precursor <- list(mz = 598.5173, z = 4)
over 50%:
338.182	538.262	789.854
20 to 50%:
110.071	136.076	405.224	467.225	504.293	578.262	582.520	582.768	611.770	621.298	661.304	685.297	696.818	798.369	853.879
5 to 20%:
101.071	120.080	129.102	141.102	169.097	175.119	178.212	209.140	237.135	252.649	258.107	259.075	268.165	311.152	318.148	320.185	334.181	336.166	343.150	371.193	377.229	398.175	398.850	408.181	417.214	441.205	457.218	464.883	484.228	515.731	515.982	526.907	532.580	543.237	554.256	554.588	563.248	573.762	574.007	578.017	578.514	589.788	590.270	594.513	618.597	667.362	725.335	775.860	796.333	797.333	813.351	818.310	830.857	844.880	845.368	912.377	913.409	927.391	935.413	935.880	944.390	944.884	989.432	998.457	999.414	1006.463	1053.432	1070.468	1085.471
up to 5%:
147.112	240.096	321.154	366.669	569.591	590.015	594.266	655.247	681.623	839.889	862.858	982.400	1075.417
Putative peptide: PAVHVYMDGDHVAGEQM(+15.99)AEYR, high
Modifications: oxidation on M17
Formula: C102H151N29O34S2
Calculated monoisotopic mass: 2390.0420 Da
Mass error: -0.8 ppm
Backbone bonds with an ion: 18 of 20
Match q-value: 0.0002
Fragment assignments: 101.071 imm. Q; 110.071 imm. H; 136.076 imm. Y; 141.102 a2; 169.097 b2; 175.119 y1; 209.140 int. VH-CO; 237.135 int. VH; 240.096 int. EQ-H2O; 252.649 b5++; 258.107 int. EQ; 268.165 b3; 311.152 y5-CH4SO++; 321.154 y2-NH3; 334.181 b6++; 338.182 y2; 343.150 y5++; 377.229 a4; 398.175 y6-H2O++; 405.224 b4; 408.181 b11+++; 441.205 b12+++; 457.218 b8++; 464.883 b13+++; 467.225 y3; 504.293 b5; 526.907 b15+++; 538.262 y4; 543.237 b10++; 569.591 b16+++; 582.520 precursor-CH4SO++++; 582.768 precursor-CH4SO++++ M+1; 594.266 precursor-NH3++++; 594.513 precursor-NH3++++ M+1; 611.770 b11++; 618.597 b17+++; 621.298 y5-CH4SO; 661.304 b12++; 667.362 b6; 685.297 y5; 696.818 b13++; 725.335 b14++; 789.854 b15++; 796.333 y6-NH3; 797.333 y14++; 813.351 y6; 830.857 y15-CH4SO++; 844.880 b16-H2O++; 845.368 b16-NH3++; 853.879 b16++; 862.858 y15++; 912.377 y16-CH4SO++; 927.391 b17++; 935.413 y8-CH4SO; 935.880 y16-NH3++; 944.390 y16++; 944.884 y16++ M+1; 982.400 y8-NH3; 999.414 y8; 1006.463 y9-CH4SO; 1053.432 y9-NH3; 1070.468 y9; 1085.471 b10

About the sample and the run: Sample conditions: run type: standard; material: synthetic tryptic peptide pool. Mass spectrometer Orbitrap Fusion ETD, fragmentation HCD. Origin: chemical peptide synthesis.